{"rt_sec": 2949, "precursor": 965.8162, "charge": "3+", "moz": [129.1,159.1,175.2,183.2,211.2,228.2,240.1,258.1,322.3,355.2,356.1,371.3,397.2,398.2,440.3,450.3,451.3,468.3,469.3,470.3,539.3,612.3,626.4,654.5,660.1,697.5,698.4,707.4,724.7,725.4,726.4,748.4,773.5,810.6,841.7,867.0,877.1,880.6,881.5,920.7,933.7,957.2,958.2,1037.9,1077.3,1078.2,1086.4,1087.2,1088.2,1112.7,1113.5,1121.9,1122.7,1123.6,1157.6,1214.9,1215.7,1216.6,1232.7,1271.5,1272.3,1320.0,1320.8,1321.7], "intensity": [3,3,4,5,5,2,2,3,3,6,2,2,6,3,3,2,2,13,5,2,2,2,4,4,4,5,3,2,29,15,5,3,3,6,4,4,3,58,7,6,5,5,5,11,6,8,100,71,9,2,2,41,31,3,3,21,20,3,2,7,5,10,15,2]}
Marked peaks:
mz,ion
175.2,y1
322.3,y6^2
877.1,y18^2
920.7,y19^2
1037.9,y21^2
1086.4,y22^2
724.7,y22^3
1121.9,y23^2
1214.9,y24^2
1320.0,y26^2
258.1,b3
355.2,b4
468.3,b5
654.5,b6
725.4,b7
450.3,b5-H2O
707.4,b7-H2O
440.3,a5
697.5,a7
159.1,Imm-W
356.1,b4 13C
469.3,b5 13C
726.4,b7 13C
Top candidate: SGLPLWAPPHSAPGENCPSPSAVPAGSRR
Assignment confidence: 0.90
Molecular formula: C126H195N39O38S | Precursor error: +0.8 ppm | Explained intensity: 47% | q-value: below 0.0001 | Organism: Mus musculus | Precursor neutral mass: 2894.427 Da | Order not shown by the fragments: S1-L3, P9-H10, A12-V23, P24-R28

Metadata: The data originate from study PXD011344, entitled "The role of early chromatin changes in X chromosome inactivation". Origin (species): Mus musculus. Sample conditions: strain: TX1072 female embryonic stem cell line or derived clone; material: embryonic stem cell nuclear extract; extract: anti-FLAG immunoprecipitation, on-bead digest. Proteins were digested with trypsin. Instrument: Orbitrap Fusion; fragmentation: HCD. Expect fragment mass errors of up to 0.5 m/z.